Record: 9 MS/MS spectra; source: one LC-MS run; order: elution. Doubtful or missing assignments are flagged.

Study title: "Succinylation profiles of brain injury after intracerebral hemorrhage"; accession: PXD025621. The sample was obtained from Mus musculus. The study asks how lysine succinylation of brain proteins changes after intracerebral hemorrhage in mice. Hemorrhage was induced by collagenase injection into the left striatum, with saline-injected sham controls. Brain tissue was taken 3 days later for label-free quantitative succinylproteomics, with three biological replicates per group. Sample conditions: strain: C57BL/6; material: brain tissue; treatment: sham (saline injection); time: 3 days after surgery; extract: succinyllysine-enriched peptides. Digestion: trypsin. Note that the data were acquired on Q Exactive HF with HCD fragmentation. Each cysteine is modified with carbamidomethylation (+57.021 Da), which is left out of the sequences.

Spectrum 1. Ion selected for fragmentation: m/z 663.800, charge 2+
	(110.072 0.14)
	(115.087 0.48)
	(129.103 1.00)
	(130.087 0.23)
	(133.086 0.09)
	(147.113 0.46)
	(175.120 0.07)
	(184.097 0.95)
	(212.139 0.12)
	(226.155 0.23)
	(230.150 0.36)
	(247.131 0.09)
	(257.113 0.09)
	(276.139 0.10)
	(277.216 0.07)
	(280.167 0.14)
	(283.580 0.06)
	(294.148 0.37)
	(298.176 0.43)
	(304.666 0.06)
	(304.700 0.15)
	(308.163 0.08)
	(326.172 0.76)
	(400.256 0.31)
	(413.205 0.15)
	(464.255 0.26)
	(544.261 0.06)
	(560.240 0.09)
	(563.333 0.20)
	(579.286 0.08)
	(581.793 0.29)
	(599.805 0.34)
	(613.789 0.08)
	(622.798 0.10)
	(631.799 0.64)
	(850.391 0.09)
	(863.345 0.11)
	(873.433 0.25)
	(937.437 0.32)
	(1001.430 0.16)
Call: no peptide assigned

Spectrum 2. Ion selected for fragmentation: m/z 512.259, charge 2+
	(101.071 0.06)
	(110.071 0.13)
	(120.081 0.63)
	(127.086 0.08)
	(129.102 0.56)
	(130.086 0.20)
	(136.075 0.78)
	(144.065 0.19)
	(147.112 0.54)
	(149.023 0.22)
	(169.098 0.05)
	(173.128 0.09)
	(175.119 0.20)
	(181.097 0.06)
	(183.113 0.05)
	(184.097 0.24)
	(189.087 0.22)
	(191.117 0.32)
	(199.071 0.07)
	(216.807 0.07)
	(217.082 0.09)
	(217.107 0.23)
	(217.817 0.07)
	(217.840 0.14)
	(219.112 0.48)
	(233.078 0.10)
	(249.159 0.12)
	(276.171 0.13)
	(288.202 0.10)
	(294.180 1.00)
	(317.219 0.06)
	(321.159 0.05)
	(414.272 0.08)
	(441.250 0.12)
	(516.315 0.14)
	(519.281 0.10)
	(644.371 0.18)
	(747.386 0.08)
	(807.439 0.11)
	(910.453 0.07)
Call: DTYQK[+100.0160]LR (prob. 90%)
Explained peaks:
- 101.07: Q immonium
- 136.08: Y immonium
- 175.12: y1+
- 189.09: a2+
- 199.07: b2-H2O+
- 217.08: b2+
- 288.20: y2+
- 516.32: y3+
- 644.37: y4+
- 807.44: y5+

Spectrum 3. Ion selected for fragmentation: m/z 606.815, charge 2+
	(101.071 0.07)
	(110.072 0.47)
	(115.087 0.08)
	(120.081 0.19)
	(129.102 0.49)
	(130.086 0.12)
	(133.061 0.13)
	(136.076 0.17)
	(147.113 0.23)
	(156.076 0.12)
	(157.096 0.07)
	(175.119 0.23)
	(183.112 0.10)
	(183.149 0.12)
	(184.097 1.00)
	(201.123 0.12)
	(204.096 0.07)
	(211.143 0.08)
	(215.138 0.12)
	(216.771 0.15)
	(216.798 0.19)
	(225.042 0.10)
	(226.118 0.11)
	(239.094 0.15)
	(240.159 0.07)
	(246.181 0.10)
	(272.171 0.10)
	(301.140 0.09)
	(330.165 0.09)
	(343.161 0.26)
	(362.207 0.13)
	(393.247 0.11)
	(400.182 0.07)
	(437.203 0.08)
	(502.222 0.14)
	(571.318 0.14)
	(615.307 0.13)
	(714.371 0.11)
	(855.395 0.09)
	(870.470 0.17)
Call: no peptide assigned

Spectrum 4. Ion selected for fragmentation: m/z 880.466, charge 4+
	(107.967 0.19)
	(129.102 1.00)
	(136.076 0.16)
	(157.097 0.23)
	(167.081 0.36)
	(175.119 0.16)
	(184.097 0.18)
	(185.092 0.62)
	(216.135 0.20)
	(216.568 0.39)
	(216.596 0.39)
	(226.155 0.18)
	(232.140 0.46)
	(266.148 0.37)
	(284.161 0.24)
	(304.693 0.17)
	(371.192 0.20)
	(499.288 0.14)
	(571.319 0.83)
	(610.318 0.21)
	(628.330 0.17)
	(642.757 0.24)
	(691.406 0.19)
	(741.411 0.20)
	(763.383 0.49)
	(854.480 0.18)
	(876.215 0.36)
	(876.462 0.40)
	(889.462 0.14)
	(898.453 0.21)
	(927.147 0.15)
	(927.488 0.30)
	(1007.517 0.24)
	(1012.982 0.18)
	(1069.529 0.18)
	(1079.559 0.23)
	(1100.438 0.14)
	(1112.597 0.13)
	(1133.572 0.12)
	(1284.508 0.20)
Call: none found

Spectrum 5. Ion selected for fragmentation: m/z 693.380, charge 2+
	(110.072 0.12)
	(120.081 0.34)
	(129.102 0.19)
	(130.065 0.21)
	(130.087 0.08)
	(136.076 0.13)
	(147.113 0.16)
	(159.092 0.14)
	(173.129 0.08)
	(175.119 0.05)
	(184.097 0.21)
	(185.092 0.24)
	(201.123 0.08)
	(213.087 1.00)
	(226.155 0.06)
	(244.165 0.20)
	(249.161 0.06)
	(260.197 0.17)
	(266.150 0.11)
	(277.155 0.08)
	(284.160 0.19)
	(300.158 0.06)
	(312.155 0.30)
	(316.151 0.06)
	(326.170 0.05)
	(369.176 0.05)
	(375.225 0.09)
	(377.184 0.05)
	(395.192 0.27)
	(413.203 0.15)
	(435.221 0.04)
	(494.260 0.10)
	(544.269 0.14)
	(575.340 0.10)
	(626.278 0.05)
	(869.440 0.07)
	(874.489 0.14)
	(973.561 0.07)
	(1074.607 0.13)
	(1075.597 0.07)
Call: SK[+100.0160]PVALCRVQK (prob. 70%)
Explained peaks:
- 129.10: y1-H2O+
- 130.09: y1-NH3+
- 147.11: y1+
- 316.15: b2+
- 395.19: b3-H2O+
- 413.20: b3+
- 494.26: b4-H2O+
- 874.49: y7+
- 973.56: y8+

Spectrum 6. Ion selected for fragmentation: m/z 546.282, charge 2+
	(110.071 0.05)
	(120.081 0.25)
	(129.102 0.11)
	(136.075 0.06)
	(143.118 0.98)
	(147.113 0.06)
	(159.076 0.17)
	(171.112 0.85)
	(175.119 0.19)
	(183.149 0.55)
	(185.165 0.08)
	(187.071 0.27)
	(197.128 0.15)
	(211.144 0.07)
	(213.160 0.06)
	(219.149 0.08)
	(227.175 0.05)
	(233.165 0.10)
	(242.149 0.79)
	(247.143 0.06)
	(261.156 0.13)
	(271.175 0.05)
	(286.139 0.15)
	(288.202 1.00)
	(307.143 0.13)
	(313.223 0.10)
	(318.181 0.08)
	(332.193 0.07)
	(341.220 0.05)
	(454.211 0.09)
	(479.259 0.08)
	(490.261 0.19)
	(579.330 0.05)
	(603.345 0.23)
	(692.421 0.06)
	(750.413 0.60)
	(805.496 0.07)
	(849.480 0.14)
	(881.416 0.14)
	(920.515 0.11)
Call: unidentified

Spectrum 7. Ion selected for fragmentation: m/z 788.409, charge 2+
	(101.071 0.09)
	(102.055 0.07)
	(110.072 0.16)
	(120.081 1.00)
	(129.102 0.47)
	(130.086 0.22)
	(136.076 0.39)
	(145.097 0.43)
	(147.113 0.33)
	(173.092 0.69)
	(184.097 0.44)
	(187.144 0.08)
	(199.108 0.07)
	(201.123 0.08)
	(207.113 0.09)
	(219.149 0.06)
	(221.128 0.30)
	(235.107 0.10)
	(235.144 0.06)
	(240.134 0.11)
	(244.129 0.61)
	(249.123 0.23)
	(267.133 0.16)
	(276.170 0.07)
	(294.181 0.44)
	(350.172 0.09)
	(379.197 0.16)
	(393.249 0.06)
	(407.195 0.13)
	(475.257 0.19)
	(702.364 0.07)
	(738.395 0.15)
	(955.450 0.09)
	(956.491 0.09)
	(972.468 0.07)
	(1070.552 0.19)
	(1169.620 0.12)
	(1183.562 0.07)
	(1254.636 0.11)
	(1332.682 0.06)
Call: unknown

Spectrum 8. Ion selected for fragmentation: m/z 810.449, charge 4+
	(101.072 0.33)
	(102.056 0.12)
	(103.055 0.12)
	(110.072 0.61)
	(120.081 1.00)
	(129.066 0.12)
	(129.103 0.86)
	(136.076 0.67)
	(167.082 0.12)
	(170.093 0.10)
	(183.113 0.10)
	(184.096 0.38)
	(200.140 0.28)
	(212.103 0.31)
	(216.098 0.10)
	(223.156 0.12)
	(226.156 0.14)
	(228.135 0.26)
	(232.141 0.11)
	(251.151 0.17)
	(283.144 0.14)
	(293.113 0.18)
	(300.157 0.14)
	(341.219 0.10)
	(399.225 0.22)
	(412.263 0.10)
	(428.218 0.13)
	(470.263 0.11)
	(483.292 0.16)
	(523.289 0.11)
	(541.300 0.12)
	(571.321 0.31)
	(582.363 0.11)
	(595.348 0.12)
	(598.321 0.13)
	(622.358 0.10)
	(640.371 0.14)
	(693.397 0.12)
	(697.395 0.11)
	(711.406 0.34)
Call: unidentified

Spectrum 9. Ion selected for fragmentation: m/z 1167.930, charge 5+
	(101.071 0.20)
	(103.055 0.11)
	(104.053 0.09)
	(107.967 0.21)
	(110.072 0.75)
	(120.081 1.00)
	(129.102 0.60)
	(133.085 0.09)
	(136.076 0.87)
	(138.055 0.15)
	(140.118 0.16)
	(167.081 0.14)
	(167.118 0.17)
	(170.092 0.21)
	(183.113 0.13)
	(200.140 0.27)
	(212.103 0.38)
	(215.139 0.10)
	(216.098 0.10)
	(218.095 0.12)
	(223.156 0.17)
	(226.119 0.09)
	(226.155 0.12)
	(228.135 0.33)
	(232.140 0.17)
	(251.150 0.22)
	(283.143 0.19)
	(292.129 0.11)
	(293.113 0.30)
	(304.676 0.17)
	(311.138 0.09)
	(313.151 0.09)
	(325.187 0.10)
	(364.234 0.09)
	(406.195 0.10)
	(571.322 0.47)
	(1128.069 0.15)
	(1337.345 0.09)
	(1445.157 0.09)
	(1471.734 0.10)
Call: no reliable match